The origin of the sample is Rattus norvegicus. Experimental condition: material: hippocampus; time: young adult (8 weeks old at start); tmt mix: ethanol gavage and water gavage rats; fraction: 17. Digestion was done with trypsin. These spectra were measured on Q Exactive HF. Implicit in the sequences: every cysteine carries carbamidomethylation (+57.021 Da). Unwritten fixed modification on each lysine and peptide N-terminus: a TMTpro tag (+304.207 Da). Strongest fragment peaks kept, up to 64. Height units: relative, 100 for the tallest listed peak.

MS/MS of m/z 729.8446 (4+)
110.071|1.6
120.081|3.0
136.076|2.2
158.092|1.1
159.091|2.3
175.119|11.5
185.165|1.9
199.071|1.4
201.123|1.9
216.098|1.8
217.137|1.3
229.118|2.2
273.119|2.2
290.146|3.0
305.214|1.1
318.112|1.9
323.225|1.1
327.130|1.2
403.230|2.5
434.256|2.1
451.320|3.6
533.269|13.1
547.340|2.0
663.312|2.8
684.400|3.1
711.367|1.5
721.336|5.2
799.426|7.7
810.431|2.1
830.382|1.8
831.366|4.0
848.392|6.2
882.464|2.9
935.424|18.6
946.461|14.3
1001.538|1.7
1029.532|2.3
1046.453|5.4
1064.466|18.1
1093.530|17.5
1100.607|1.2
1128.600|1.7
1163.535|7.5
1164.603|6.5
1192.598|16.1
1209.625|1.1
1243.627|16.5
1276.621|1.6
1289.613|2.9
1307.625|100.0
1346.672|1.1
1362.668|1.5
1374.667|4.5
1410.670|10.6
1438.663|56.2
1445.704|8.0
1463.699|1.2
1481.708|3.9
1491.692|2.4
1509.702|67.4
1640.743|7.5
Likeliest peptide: ELHDM[+15.9949]FVDMAMLVESQGEMIDR
Assignment confidence: secure
Modifications: oxidation on M5
Theoretical neutral mass: 2915.3498 Da
Mass error: -0.2 ppm
Explained intensity: 91%
Bonds covered: 19 of 21
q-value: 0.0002
Taxon: Rattus norvegicus
Precursor neutral mass: 2915.349 Da
Residues whose order the peaks leave open: Q16-G17, E18-M19
Explained peaks: 110.071 Imm-H; 120.081 Imm-F; 158.092 y1-NH3; 175.119 y1; 201.123 VE-CO internal; 216.098 SQ internal; 229.118 VE internal; 273.119 y2-NH3; 290.146 y2; 305.214 tag ion; 318.112 DMA internal; 403.230 y3; 434.256 b1; 547.340 b2; 663.312 y5; 684.400 b3; 799.426 b4; 830.382 y7-H2O; 831.366 y7-NH3; 848.392 y7; 882.464 b5-CH4SO; 935.424 y8; 946.461 b5; 1029.532 b6-CH4SO; 1046.453 y9-H2O; 1064.466 y9; 1093.530 b6; 1128.600 b7-CH4SO; 1163.535 y10; 1164.603 a7; 1192.598 b7; 1243.627 b8-CH4SO; 1276.621 y11; 1289.613 b8-H2O; 1307.625 b8; 1374.667 b9-CH4SO; 1410.670 a9; 1438.663 b9; 1445.704 b10-CH4SO; 1481.708 a10; 1491.692 b10-H2O; 1509.702 b10; 1640.743 b11